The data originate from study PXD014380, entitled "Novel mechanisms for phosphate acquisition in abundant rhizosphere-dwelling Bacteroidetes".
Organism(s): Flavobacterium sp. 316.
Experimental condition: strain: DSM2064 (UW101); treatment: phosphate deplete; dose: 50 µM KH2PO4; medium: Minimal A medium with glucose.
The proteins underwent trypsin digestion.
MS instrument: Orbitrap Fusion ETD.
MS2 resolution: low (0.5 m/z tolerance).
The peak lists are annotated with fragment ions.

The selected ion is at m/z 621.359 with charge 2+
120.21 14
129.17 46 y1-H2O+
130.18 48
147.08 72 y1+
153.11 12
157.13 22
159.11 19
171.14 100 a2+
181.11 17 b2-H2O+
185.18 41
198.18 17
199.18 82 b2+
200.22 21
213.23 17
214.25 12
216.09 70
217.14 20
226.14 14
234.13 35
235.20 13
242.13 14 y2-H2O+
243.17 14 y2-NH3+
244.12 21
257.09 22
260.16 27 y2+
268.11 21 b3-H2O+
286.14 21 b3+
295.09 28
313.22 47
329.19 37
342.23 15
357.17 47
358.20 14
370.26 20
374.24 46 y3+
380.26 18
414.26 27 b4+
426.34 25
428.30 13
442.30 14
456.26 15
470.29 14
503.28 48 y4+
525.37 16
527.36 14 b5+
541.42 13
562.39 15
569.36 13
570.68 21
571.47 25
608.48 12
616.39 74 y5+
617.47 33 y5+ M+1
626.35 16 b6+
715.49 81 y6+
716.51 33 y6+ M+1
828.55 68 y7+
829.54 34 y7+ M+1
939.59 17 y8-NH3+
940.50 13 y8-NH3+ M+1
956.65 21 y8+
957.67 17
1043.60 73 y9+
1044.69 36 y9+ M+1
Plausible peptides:
1) TPSQLVLENIK, 99%
PTMs: none | Formula: C55H96N14O18 | Theoretical neutral mass: 1240.7027 Da | Neutral mass: 1240.703 Da | Order taken from the database: T1-P2